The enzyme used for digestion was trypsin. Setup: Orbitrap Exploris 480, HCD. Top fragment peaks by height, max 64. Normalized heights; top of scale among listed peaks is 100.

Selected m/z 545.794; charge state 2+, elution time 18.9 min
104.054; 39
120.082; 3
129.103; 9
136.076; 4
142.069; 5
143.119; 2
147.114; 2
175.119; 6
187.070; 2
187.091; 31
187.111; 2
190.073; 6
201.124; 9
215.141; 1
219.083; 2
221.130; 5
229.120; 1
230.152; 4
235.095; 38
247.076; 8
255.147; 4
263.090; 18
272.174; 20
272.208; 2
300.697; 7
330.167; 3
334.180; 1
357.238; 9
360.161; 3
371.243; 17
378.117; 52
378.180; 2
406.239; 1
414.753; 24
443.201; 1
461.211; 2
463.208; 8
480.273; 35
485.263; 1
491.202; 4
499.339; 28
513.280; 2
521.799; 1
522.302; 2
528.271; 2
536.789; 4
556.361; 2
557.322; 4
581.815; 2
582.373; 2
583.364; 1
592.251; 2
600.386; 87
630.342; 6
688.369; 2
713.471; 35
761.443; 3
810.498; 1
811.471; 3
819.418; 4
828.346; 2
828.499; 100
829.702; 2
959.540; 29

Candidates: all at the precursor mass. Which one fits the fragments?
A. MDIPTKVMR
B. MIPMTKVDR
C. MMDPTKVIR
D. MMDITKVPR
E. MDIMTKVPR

Final answer: D, MMDITKVPR. How many b and y ions match? 5 for A, 3 for B, 9 for C, 17 for D and 13 for E.

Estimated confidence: 99%
Identified fragments: 104.054 = immonium M | 175.119 = y1 | 201.124 = internal DI-CO | 215.141 = internal IT | 219.083 = internal MD-CO | 229.120 = internal DI | 230.152 = internal TK | 235.095 = a2 | 247.076 = internal MD | 255.147 = y2-NH3 | 263.090 = b2 | 272.174 = y2 | 300.697 = y5 2+ | 330.167 = internal DIT | 357.238 = y6 2+ | 360.161 = internal MDI | 371.243 = y3 | 378.117 = b3 | 406.239 = y7-NH3 2+ | 414.753 = y7 2+ | 461.211 = internal MDIT | 463.208 = a4 | 480.273 = y8 2+ | 491.202 = b4 | 499.339 = y4 | 536.789 = precursor-H2O 2+ | 582.373 = y5-H2O | 583.364 = y5-NH3 | 592.251 = b5 | 600.386 = y5 | 713.471 = y6 | 811.471 = y7-NH3 | 819.418 = b7 | 828.499 = y7 | 959.540 = y8